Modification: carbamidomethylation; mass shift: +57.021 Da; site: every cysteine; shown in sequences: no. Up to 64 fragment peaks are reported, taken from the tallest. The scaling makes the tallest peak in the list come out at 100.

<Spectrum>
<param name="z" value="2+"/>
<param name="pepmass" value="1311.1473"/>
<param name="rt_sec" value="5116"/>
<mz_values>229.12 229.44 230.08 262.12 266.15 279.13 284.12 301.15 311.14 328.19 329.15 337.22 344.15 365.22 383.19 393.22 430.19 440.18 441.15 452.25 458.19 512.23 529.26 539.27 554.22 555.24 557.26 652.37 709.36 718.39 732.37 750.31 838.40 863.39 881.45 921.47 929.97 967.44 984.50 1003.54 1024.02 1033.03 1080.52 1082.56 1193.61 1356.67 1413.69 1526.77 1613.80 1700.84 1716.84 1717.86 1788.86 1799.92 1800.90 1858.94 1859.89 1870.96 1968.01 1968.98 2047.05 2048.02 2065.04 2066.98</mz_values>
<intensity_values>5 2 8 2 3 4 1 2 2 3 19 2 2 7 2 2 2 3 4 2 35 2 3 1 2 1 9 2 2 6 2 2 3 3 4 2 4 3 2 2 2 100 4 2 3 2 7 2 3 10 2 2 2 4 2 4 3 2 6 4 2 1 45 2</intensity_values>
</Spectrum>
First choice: NDVEVPPAVSSLGYLLEEEELYR 99%
Modified residues: none; Monoisotopic mass: 2620.2908 Da; Error: -4.1 ppm; Explained intensity: 81%; Backbone bonds with an ion: 15 of 22; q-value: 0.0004; Neutral mass: 2620.280 Da; Order taken from the database: N1-D2, P7-A8, E18-R23
Ion assignments: y6 = 838.40, y7 = 967.44, y8 = 1080.52, y9 = 1193.61, y10 = 1356.67, y11 = 1413.69, y12 = 1526.77, y13 = 1613.80, y14 = 1700.84, y15 = 1799.92, y17 = 1968.01, y17++ = 984.50, y18 = 2065.04, y18++ = 1033.03, y19++ = 1082.56, b2 = 230.08, b3 = 329.15, b4 = 458.19, b5 = 557.26, b9 = 921.47, y18-H2O = 2047.05, y18-NH3 = 2048.02, y18-H2O++ = 1024.02, b3-H2O = 311.14, b4-H2O = 440.18, a3 = 301.15, a4 = 430.19, a5 = 529.26, int(VE) = 229.12, int(PPA) = 266.15, int(VEV) = 328.19, int(DVE) = 344.15, int(VPPA) = 365.22, int(PPAVS) = 452.25

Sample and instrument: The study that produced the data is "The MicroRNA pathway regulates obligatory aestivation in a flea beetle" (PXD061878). Sample origin: Psylliodes chrysocephalus. Experimental condition: material: whole body, adult females (pool of 4). Proteins were subjected to digestion with trypsin. MS/MS on Q Exactive, fragmentation by HCD.